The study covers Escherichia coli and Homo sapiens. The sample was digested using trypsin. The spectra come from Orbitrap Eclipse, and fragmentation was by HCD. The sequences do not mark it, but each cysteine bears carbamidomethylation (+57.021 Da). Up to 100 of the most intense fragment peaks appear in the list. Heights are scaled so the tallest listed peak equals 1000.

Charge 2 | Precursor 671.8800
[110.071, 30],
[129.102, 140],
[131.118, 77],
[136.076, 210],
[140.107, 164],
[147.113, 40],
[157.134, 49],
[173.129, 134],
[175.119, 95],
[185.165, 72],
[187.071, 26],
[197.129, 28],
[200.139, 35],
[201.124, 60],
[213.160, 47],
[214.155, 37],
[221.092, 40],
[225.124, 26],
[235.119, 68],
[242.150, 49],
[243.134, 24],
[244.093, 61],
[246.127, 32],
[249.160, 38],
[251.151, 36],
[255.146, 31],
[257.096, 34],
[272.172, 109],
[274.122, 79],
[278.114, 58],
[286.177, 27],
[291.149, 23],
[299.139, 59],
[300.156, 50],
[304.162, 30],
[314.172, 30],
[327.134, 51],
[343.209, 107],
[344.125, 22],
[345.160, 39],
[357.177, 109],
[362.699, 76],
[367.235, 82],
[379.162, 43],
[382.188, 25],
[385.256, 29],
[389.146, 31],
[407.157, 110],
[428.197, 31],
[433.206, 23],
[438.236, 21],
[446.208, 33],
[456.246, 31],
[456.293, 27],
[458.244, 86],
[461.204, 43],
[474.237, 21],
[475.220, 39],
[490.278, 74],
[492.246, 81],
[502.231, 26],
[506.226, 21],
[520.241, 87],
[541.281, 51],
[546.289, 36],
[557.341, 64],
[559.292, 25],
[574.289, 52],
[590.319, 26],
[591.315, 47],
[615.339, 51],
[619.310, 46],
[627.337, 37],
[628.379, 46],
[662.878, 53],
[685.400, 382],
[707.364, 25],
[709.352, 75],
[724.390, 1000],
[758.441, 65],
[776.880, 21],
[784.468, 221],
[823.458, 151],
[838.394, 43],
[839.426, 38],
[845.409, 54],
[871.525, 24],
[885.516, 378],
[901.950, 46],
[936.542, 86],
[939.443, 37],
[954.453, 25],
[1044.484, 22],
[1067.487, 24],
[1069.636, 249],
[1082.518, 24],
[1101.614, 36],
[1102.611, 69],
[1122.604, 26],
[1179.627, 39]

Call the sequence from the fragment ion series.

The precursor ion (m/z 671.8800, charge 2+) has a neutral mass of 1341.745 Da.

The y series is read from the C-terminus and starts from water plus a proton (19.018):
y1 175.119: +156.101 = R
y2 272.172: +97.053 = P
y3 385.256: +113.084 = L/I
y4 456.293: +71.037 = A
y5 557.341: +101.048 = T
y6 628.379: +71.038 = A
y7 685.400: +57.021 = G
y8 784.468: +99.068 = V
y9 885.516: +101.048 = T
y(n) 1069.636: +184.120 = maybe A + L/I; order not shown
Between the last y ion and the whole peptide (MH+): 273.12 = maybe C(+57.02) + L/I, or S + W; order not shown

b series read N-terminus first; origin at a proton (1.007):
b2 274.122: +273.115 = maybe C(+57.02) + L/I, or S + W; order not shown
b(n) 458.244: +184.122 = maybe A + L/I; order not shown
b(n) 559.292: +101.048 = T

Partial sequence: <gap 273.115><gap 184.122>TVGATALPR. L = Leu or Ile.

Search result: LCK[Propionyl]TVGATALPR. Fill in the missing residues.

273.115 = LC[Carbamidomethyl] (calculated 273.115)
184.122 = K[Propionyl] (calculated 184.121)
The whole peptide comes to 1341.744 Da, against 1341.745 measured.

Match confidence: high
Matched peaks: 685.400 [y7]; 885.516 [y9]; 1069.636 [y10]; 784.468 [y8]; 272.172 [y2]; 175.119 [y1]; 458.244 [b3]; 274.122 [b2]; 557.341 [y5]; 662.878 [precursor-H2O++]; 615.339 [y11++]; 541.281 [b4-H2O]; 628.379 [y6]; 446.208 [CK[Propionyl]T internal]; 246.127 [a2]; 428.197 [CK[Propionyl]T-H2O internal]; 255.146 [y2-NH3]; 385.256 [y3]; 286.177 [TAL internal]; 456.293 [y4]; 559.292 [b4]